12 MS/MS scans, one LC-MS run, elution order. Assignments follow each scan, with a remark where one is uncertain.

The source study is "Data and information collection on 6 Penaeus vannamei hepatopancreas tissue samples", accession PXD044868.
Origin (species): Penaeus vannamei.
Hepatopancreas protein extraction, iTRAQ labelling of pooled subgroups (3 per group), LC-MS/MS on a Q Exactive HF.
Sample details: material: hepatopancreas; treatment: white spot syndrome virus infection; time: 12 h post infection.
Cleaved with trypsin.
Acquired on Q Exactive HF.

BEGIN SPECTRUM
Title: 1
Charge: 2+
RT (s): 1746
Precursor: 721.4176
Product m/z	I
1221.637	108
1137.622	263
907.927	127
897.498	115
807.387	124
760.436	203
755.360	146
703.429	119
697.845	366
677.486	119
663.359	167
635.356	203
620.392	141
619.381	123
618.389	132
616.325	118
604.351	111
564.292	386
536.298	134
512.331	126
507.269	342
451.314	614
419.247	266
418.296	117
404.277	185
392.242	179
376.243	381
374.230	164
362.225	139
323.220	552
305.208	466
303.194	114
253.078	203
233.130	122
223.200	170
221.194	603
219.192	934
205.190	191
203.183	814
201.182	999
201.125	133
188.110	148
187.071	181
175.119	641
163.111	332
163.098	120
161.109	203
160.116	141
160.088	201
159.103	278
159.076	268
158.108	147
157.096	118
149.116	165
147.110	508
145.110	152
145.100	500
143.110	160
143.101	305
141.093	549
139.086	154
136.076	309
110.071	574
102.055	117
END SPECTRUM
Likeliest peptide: no confident match

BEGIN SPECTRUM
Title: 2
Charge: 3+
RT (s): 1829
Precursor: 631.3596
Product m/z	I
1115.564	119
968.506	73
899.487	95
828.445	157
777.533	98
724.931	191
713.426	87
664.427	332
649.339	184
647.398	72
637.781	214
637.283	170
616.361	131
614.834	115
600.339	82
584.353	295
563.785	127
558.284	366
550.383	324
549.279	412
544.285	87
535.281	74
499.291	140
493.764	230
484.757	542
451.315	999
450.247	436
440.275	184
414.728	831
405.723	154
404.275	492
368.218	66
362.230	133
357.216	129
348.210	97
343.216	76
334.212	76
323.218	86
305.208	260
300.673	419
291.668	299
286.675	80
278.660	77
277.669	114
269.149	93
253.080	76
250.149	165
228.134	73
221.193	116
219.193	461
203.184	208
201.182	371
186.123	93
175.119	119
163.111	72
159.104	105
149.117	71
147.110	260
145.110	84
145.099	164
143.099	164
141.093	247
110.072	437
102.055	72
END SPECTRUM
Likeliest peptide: (itraq8)-GHTIDASELNVK(itraq8)
Posterior probability: 99%
Molecular formula: C68[13C]14H138N22[15N]2O26 | Precursor error: -2.9 ppm | Backbone bonds with an ion: 11 of 11 | Peptide ends: one end was not made by the enzyme | Stretches of unproven order: none
Fragment matches:
451.315	y1
414.728	b5 2+
484.757	b7-H2O 2+
110.072	Imm-H
450.247	b6 2+
300.673	b3 2+
549.279	b8-H2O 2+
558.284	b8 2+
664.427	y3
550.383	y2
291.668	b3-H2O 2+
493.764	b7 2+
250.149	b2 2+
828.445	b5
405.723	b5-H2O 2+
499.291	b2
362.230	b1
357.216	b4 2+
1115.564	b8
614.834	b9 2+
348.210	b4-H2O 2+
899.487	b6
713.426	b4
600.339	b3
968.506	b7-H2O
228.134	internal LN
647.398	y3-NH3
102.055	Imm-E

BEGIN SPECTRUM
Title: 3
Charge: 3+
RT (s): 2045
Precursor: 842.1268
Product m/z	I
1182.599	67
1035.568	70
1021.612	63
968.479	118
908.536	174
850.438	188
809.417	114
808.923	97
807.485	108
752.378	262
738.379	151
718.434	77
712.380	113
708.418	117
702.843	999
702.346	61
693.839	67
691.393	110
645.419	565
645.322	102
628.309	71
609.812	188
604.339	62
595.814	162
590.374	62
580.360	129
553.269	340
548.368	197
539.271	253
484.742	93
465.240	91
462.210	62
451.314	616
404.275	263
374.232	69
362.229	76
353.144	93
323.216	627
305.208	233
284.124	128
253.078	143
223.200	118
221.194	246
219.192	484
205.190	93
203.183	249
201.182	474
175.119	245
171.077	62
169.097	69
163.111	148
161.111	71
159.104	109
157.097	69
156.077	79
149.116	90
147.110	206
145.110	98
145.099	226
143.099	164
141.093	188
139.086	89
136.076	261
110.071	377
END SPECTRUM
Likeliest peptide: (itraq8)-Q(-nh3)AAAHSDHLADVLTVQEK(itraq8)
Posterior probability: 65%
Fragment matches:
702.843	b11 2+
451.314	y1
110.071	Imm-H
553.269	b8 2+
752.378	b12 2+
609.812	b9 2+
850.438	b14-H2O 2+
908.536	y5
580.360	y2
968.479	b7
708.418	y3
691.393	y3-NH3
807.485	y4
645.322	b10 2+
808.923	b13 2+
484.742	b7 2+
693.839	b11-H2O 2+
1021.612	y6

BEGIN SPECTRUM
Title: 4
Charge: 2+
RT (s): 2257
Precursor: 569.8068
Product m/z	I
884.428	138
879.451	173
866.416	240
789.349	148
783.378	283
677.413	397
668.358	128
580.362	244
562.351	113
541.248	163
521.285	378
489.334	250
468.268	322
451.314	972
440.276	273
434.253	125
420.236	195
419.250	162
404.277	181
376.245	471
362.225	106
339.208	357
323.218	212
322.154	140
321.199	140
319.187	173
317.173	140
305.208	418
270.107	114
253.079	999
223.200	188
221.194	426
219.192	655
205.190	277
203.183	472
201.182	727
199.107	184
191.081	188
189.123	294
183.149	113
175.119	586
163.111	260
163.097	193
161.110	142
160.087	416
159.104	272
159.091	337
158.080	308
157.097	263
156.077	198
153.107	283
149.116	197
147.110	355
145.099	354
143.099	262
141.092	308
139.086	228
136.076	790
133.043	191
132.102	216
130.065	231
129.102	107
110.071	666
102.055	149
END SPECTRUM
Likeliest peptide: (itraq8)-AIC(cam)TEAGL
Posterior probability: 50%
Fragment matches:
376.245	b1
189.123	y2
489.334	b2
132.102	y1
133.043	Imm-C(cam)
879.451	b5
102.055	Imm-E

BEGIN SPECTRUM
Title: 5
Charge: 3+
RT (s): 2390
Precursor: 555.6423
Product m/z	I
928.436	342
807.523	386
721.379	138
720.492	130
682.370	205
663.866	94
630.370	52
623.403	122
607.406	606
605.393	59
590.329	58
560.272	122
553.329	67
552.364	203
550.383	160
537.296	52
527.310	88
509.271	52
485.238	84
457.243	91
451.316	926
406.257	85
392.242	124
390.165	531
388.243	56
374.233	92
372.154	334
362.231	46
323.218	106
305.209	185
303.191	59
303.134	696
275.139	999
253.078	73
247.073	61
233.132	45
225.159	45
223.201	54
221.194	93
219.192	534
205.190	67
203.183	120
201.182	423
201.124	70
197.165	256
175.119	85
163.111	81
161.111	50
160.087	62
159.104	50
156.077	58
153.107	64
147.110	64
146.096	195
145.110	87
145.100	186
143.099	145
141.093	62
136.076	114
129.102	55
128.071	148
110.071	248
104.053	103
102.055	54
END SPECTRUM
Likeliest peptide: (itraq8)-TFEMDIATK(itraq8) with an M+1 precursor
Posterior probability: 99%
Molecular formula: C60[13C]14H122N16[15N]2O22S | Backbone bonds with an ion: 7 of 8 | Stretches of unproven order: M4-D5
Fragment matches:
451.316	y1
928.436	b5
682.370	b3
552.364	y2
305.209	intact tag
623.403	y3
104.053	Imm-M
406.257	b1
553.329	b2
605.393	y3-H2O
102.055	Imm-E

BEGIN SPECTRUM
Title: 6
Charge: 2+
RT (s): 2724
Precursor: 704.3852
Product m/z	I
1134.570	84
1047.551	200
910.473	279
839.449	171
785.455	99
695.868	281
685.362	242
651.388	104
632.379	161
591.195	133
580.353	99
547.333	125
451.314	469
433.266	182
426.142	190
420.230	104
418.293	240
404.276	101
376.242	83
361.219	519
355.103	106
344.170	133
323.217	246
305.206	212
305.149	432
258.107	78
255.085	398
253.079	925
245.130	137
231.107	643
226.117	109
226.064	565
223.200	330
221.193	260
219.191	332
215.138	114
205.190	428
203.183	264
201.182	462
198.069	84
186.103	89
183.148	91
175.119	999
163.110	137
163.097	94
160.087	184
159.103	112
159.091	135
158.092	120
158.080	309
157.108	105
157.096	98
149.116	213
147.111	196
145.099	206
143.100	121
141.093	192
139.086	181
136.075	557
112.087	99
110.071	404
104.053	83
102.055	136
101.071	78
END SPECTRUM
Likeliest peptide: RLEVSSLFDSVR
Posterior probability: 65%
Fragment matches:
175.119	y1
361.219	y3
695.868	prec-NH3 2+
910.473	y8
1047.551	b9
102.055	Imm-E
158.092	y1-NH3
157.108	y1-H2O
785.455	b7
112.087	Imm-R-NH3
1134.570	b10

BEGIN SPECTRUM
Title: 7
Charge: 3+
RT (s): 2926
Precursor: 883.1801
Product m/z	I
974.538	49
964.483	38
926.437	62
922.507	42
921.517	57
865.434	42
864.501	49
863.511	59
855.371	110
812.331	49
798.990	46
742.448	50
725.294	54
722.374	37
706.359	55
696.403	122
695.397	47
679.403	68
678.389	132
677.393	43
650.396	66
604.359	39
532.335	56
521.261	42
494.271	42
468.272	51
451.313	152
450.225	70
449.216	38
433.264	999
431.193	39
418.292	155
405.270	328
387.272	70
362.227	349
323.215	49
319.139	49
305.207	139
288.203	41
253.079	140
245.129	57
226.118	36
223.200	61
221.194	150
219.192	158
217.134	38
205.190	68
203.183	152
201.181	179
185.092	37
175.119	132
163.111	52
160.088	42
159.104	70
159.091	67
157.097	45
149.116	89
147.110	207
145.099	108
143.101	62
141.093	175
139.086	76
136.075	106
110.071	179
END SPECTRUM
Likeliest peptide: (itraq8)-LLETRPENLLLEPNC(cam)VK(itraq8) with an M+1 precursor
Posterior probability: 55%
Fragment matches:
418.292	b1
451.313	y1
863.511	b12 2+
921.517	y5
742.448	b10 2+
798.990	b11 2+
677.393	b9-NH3 2+

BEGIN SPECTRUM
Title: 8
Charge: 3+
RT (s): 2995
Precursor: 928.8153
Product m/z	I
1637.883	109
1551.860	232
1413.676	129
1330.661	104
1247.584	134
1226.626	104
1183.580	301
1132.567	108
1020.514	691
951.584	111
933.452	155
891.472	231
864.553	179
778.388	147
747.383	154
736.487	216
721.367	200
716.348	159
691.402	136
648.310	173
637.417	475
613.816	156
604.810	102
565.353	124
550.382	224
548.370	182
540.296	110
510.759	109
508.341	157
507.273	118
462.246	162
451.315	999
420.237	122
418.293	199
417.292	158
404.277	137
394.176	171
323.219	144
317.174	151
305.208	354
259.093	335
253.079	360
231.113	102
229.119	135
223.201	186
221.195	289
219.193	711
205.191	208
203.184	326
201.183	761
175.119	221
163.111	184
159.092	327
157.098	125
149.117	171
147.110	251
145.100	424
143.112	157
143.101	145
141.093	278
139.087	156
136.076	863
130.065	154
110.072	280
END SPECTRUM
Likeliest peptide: (itraq8)-SDVN(deam)GLEYFTIDSSSGAVSVK(itraq8)
Posterior probability: 98%
Molecular formula: C108[13C]14H194N28[15N]2O43 | Precursor error: -3.1 ppm | Backbone bonds with an ion: 13 of 20 | Stretches of unproven order: S1-D2, V3-N4, T10-S14, G16-A17
Fragment matches:
451.315	y1
136.076	Imm-Y
1020.514	b7
637.417	y3
1183.580	b8
891.472	b6
550.382	y2
736.487	y4
721.367	b4
864.553	y6
778.388	b5
1413.676	b10-H2O
507.273	b2
951.584	y7
1330.661	b9

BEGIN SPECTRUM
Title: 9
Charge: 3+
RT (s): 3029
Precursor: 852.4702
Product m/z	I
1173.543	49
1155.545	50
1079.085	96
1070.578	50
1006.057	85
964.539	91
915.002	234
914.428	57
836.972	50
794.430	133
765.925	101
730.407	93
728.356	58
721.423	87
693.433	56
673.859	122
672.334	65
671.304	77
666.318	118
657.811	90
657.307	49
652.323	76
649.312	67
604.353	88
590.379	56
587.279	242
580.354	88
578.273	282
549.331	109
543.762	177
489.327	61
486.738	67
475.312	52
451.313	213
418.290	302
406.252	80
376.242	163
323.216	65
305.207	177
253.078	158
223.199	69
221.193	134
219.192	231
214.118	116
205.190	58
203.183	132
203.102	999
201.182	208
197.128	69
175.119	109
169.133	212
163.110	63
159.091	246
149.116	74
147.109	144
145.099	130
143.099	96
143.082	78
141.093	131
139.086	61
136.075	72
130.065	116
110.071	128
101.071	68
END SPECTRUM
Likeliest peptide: (itraq8)-TMDFDK(itraq8)LAGLQVTQPVPS
Posterior probability: 99%
Molecular formula: C100[13C]14H187N27[15N]2O34S | Precursor error: -1.5 ppm | Backbone bonds with an ion: 10 of 17 | Peptide ends: one end was not made by the enzyme | Stretches of unproven order: T1-D3, F4-D5, L10-Q11, T13-Q14, P15-V16, P17-S18
Fragment matches:
203.102	y2
915.002	b11 2+
794.430	b9 2+
673.859	b6 2+
765.925	b8 2+
1079.085	b14 2+
730.407	b7 2+
964.539	b12 2+
1006.057	b13-H2O 2+
652.323	b3
101.071	Imm-Q
914.428	b5
1070.578	b14-NH3 2+

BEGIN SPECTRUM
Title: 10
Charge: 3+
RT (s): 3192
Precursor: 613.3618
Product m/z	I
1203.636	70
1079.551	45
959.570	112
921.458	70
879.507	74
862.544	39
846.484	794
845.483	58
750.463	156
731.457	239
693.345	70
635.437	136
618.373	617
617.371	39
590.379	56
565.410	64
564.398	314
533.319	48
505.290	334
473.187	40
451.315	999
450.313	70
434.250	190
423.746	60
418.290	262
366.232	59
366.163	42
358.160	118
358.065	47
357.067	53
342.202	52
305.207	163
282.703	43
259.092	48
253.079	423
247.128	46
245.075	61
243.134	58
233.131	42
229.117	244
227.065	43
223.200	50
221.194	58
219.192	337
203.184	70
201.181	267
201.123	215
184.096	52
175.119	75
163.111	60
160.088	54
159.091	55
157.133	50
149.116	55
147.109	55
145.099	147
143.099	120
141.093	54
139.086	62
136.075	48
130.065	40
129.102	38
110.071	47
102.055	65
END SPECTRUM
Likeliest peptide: (itraq8)-EALIDIEDAIK(itraq8)
Posterior probability: 99%
Molecular formula: C68[13C]14H140N18[15N]2O26 | Precursor error: -1.2 ppm | Backbone bonds with an ion: 10 of 10 | Peptide ends: one end was not made by the enzyme | Stretches of unproven order: none
Fragment matches:
451.315	y1
846.484	b5
618.373	b3
505.290	b2
564.398	y2
229.117	internal ID
731.457	b4
201.123	internal ID-CO
434.250	b1
750.463	y4
635.437	y3
358.160	internal DIE
959.570	b6
879.507	y5
1203.636	b8
102.055	Imm-E
245.075	internal ED
243.134	internal IE
590.379	a3
342.202	internal LID
227.065	internal ED-H2O
282.703	y2 2+
473.187	internal DIED

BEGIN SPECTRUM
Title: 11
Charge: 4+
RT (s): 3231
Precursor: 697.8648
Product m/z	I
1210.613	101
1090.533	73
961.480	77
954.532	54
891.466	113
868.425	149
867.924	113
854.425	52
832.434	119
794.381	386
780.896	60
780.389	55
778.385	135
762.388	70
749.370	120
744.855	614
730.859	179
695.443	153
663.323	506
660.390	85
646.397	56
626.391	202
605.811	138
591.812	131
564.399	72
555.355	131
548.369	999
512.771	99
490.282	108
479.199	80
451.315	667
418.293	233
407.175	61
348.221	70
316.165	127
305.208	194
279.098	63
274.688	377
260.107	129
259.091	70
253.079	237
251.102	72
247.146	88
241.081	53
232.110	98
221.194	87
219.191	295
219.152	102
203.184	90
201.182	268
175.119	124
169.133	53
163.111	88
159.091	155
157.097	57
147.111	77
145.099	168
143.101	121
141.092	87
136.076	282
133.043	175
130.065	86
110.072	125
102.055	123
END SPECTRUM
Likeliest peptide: (itraq8)-LHAPDEGWN(deam)YVFVC(cam)VFPK(itraq8) with an M+1 precursor
Posterior probability: 90%
Molecular formula: C118[13C]14H191N29[15N]2O33S | Backbone bonds with an ion: 13 of 17 | Stretches of unproven order: P4-G7, C14-V15
Fragment matches:
548.369	y2
451.315	y1
744.855	b10 2+
663.323	b9 2+
794.381	b11 2+
274.688	y2 2+
136.076	Imm-Y
418.293	b1
626.391	b3
133.043	Imm-C(cam)
159.091	Imm-W
695.443	y3
868.425	b12 2+ M+1
605.811	b8 2+
555.355	b2
260.107	internal VC(cam)
110.072	Imm-H
102.055	Imm-E
867.924	b12 2+
1210.613	b8
512.771	b7 2+
232.110	internal VC(cam)-CO
251.102	internal N(deam)Y-CO
348.221	y3 2+
279.098	internal N(deam)Y
407.175	internal FVC(cam)
954.532	y5

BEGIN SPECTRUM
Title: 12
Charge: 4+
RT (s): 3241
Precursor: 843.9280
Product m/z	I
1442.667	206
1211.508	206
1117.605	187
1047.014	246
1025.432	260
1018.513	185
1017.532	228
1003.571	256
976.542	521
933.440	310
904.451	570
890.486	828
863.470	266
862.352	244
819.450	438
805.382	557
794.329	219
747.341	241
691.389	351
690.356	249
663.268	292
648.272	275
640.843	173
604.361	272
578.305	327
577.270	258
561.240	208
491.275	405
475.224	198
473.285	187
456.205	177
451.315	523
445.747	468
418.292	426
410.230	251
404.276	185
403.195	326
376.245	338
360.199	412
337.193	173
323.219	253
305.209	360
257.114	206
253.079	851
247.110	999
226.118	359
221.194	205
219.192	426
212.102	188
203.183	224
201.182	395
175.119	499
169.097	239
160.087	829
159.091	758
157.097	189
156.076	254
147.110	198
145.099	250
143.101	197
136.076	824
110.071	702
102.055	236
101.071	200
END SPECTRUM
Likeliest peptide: (itraq8)-AN(deam)SLQALNYGGIGQVIGHEITHGFDDQGR
Posterior probability: 99%
Molecular formula: C139[13C]7H226N43[15N]O48 | Precursor error: +0.8 ppm | Backbone bonds with an ion: 15 of 28 | Stretches of unproven order: G11-I12, G13-H22, G23-D25, Q27-G28
Fragment matches:
890.486	b6
136.076	Imm-Y
110.071	Imm-H
175.119	y1
819.450	b5
360.199	y3
491.275	b2
691.389	b4
376.245	b1
578.305	b3
933.440	y17 2+
1003.571	b7
1047.014	y20 2+
102.055	Imm-E
794.329	y7
101.071	Imm-Q
475.224	y4
1117.605	b8
1018.513	y19 2+